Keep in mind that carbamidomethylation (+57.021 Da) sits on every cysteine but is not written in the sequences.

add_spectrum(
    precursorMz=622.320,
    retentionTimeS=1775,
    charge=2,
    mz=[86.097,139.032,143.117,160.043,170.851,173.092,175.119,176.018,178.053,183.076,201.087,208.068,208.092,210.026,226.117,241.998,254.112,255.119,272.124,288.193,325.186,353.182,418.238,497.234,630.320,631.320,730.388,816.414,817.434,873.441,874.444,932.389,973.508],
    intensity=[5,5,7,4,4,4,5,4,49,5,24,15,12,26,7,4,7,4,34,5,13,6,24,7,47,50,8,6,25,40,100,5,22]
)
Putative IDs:
* EAAVGSVPDAATR [99%]
Chemical formula: C51H86N16O20
Monoisotopic mass: 1242.6204 Da
Intensity explained: 36%
Bonds covered: 7 of 12
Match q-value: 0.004
Precursor neutral mass: 1242.625 Da
Cleavage: one end was not made by the enzyme
Annotated peaks: 173.092 -> a2, 175.119 -> y1, 183.076 -> b2-H2O, 201.087 -> b2, 254.112 -> b3-H2O, 272.124 -> b3, 353.182 -> b4-H2O, 418.238 -> y4, 497.234 -> b6-H2O, 630.320 -> y6, 816.414 -> y8, 873.441 -> y9

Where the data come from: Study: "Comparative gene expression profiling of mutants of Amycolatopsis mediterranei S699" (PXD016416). Sample source (organism): Amycolatopsis mediterranei S699. Cells lysed in SDS/DTT buffer with heat-freeze cycles and bead beating, acetone/TCA precipitation, trypsin digestion (in-solution or in-gel), nanoLC C18 reversed-phase with data-dependent MS/MS on an Orbitrap. Sample conditions: material: cells. Protein digestion was performed with trypsin. Instrument used: Q Exactive.